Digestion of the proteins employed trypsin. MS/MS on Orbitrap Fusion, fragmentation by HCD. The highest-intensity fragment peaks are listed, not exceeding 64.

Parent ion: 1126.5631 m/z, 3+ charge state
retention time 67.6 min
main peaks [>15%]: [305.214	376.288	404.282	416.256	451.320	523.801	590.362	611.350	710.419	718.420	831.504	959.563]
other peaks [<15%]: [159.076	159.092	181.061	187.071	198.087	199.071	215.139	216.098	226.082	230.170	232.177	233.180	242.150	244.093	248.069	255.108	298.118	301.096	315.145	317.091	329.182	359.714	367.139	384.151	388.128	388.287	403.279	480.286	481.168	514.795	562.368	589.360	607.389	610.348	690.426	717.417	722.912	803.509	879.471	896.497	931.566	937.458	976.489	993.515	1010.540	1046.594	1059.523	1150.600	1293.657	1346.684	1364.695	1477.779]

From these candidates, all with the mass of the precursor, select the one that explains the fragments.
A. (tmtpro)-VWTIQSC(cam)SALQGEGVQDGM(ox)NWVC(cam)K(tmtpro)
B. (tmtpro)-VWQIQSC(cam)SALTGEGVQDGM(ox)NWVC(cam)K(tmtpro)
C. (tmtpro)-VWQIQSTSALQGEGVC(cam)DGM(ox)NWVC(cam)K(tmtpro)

Answer: B ((tmtpro)-VWQIQSC(cam)SALTGEGVQDGM(ox)NWVC(cam)K(tmtpro)).

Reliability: very likely, 90%
Peak assignments: 159.08: int SA; 159.09: imm. W; 187.07: int GE; 198.09: int QS-H2O; 215.14: int LT; 216.10: int QS; 242.15: int QI; 244.09: int QD; 248.07: int SC(cam); 305.21: tag ion; 315.15: int WQ; 329.18: int IQS; 376.29: a1; 404.28: b1; 451.32: y1; 562.37: a2; 590.36: b2; 611.35: y2; 690.43: a3; 710.42: y3; 718.42: b3; 803.51: a4; 831.50: b4; 879.47: y4-NH3; 896.50: y4; 931.57: a5; 959.56: b5; 993.52: y5-NH3; 1010.54: y5; 1046.59: b6; 1150.60: y7-CH4SO; 1293.66: b8; 1346.68: b9-H2O; 1364.70: b9; 1477.78: b10